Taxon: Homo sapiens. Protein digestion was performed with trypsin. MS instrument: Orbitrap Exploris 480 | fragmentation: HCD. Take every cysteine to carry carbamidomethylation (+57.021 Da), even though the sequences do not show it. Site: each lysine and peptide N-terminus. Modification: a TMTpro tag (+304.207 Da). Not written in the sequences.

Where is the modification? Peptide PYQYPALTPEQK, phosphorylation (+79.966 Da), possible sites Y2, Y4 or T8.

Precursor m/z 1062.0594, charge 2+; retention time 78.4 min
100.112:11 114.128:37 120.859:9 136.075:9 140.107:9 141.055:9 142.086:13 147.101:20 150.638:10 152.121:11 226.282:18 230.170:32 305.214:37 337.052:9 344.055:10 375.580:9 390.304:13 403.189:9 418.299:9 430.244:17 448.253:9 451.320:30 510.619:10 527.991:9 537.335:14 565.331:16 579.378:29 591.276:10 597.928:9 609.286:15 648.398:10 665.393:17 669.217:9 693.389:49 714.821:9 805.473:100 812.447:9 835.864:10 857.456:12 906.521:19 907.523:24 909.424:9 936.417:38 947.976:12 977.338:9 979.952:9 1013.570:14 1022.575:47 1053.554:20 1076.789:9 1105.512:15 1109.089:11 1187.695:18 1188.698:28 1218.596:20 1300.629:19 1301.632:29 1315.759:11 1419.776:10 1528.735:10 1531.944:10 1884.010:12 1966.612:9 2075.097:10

With the modification on Y4 there is a fit to b2 at 565.331 and b3 at 693.389; with it on Y2 there is not. Supporting ion data: y5 at 906.521, b4 at 936.417 and y8 at 1187.695. Fit: Y4, not T8. So it is Y4: PYQY[+79.9663]PALTPEQK.

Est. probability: 99%
Explained peaks: y4 at 805.473; b3 at 693.389; b4 at 936.417; whole tag at 305.214; y1 at 451.320; b8-H2O iso1 at 1301.632; y2 at 579.378; b8-H2O at 1300.629; y5 at 906.521; y8 at 1187.695; a3 at 665.393; b2 at 565.331; a2 at 537.335; imm. Y at 136.075